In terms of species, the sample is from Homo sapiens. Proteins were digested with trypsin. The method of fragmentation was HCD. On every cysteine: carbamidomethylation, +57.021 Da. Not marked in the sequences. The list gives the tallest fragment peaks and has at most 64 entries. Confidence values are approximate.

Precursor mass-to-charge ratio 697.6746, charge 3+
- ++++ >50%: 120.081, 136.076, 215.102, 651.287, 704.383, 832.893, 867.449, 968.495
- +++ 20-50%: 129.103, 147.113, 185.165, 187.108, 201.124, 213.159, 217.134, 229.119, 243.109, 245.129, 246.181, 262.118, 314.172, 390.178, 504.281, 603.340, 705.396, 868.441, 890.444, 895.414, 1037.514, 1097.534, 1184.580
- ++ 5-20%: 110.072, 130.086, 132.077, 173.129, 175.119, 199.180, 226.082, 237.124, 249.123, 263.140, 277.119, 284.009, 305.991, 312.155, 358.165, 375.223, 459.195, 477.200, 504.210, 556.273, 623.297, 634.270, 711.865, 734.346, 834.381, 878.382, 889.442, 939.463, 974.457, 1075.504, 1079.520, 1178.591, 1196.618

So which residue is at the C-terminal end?
K, lysine.

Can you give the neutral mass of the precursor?
The expression (m/z − 1.00728) × 3 evaluates to 2090.002 Da.

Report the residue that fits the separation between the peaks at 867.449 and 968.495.
A difference of 101.046 is observed; it matches threonine (T), residue mass 101.048.

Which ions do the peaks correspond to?
147.113 [y1 +K], 246.181 [y2 +V], 375.223 [y3 +E], 603.340 [y5 +VE], 704.383 [y6 +T], 867.449 [y7 +Y], 968.495 [y8 +T], 1097.534 [y9 +E], 1196.618 [y10 +V], 243.109 [b2 +NQ], 390.178 [b3 +F], 651.287 [b5 +NF], 895.414 [b7 +PF], 129.103 [y1-18], 130.086 [y1-17], 1079.520 [y9-18], 1178.591 [y10-18], 711.865 [y12-18^2+], 226.082 [b2-17], 634.270 [b5-17], 878.382 [b7-17], 623.297 [a5], 173.129 [int. TV-28], 201.124 [int. TV], 217.134 [int. FP-28], 229.119 [int. VE], 245.129 [int. FP], 262.118 [int. FN], 120.081 [immonium F], 136.076 [immonium Y]

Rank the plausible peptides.
1) NQFNFPFVETYTVEEVK - high

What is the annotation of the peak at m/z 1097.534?
Assignment for m/z 1097.534: y9, i.e. the last 9 residues (ETYTVEEVK), charge 1+.

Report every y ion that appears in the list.
y1, y2, y3, y5, y6, y7, y8, y9 and y10.